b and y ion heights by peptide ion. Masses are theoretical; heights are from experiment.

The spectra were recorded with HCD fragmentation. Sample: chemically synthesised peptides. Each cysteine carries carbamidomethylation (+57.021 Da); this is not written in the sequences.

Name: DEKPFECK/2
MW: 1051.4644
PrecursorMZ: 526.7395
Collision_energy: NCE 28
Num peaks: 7
147.113 26 y1
307.143 100 y2
373.671 4 b6++
436.186 14 y3
617.293 12 b5
746.336 55 b6
906.366 15 b7

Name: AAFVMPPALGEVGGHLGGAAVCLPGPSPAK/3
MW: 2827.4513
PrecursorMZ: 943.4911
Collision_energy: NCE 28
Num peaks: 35
143.081 1 b2
147.113 1 y1
290.150 21 b3
315.203 1 y3
389.218 23 b4
402.235 1 y4
499.287 1 y5
520.259 10 b5
556.309 1 y6
617.312 1 b6
653.362 7 y7
697.877 1 y15++
766.446 1 y8
794.917 1 y17++
823.428 1 y18++
872.962 1 y19++
898.486 1 b9
926.476 2 y9
937.483 1 y20++
965.994 3 y21++
1022.536 2 y22++
1025.545 1 y10
1058.054 2 y23++
1096.582 1 y11
1106.581 8 y24++
1155.107 100 y25++
1167.619 1 y12
1220.627 19 y26++
1224.641 1 y13
1270.162 3 y27++
1281.662 3 y14
1394.746 1 y15
1531.805 1 y16
1588.826 1 y17
1645.848 1 y18

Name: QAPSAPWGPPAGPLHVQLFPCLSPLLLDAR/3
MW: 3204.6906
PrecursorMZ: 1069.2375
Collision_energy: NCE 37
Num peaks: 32
175.119 12 y1
200.103 17 b2
246.156 100 y2
297.156 7 b3
361.183 8 y3
384.188 6 b4
455.225 7 b5
474.267 5 y4
587.351 5 y5
627.847 3 y11++
700.435 3 y6
795.378 1 b8
797.488 25 y7
884.520 19 y8
940.017 2 y16++
997.604 9 y9
1045.085 2 y18++
1073.596 3 y19++
1157.635 20 y10
1157.641 20 y21++
1206.167 21 y22++
1234.678 12 y23++
1254.688 81 y11
1327.717 2 y24++
1376.244 6 y25++
1401.756 22 y12
1411.762 1 y26++
1455.278 1 y27++
1514.840 12 y13
1642.899 15 y14
1741.967 11 y15
1879.026 4 y16

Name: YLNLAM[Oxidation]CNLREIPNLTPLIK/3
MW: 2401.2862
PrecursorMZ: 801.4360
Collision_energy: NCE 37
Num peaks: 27
147.113 19 y1
187.144 1 y3++
260.197 38 y2
277.155 48 b2
373.281 6 y3
391.198 42 b3
448.284 4 y8++
470.334 100 y4
504.282 3 b4
571.381 12 y5
575.319 1 b5
647.398 1 y11++
684.465 3 y6
697.831 1 b11++
722.354 2 b6
760.962 1 y13++
798.508 4 y7
840.977 4 y14++
895.561 23 y8
914.495 4 y15++
950.013 6 y16++
1008.645 1 y9
1063.577 4 y18++
1137.688 1 y10
1394.656 1 b11
1406.873 1 y12
1507.740 1 b12

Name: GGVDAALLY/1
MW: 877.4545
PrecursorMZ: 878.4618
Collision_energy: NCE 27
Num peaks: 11
182.081 1 y1
214.119 3 b3
295.165 7 y2
329.146 17 b4
400.183 13 b5
408.249 3 y3
471.220 65 b6
479.286 2 y4
550.324 1 y5
584.304 100 b7
697.388 36 b8

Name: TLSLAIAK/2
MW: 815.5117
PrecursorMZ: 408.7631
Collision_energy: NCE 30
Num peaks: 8
147.113 58 y1
215.139 39 b2
218.150 21 y2
331.234 11 y3
402.271 12 y4
515.355 10 y5
602.387 100 y6
715.471 7 y7

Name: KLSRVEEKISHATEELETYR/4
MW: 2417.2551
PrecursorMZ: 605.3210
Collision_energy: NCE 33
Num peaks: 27
175.119 100 y1
220.119 2 y3++
242.186 16 b2
338.182 13 y2
357.219 3 b6++
436.586 7 b11+++
439.230 42 y3
460.265 17 b12+++
485.788 4 b8++
493.947 10 b13+++
536.962 9 b14+++
568.273 62 y4
569.285 27 y14+++
579.976 17 b15+++
624.796 9 y10++
654.375 15 b11++
668.312 6 y11++
681.357 39 y5
726.366 27 y18+++
764.061 33 y19+++
810.399 31 y6
842.473 27 b7
869.460 11 b15++
939.442 24 y7
970.568 13 b8
1040.490 25 y8
1111.527 14 y9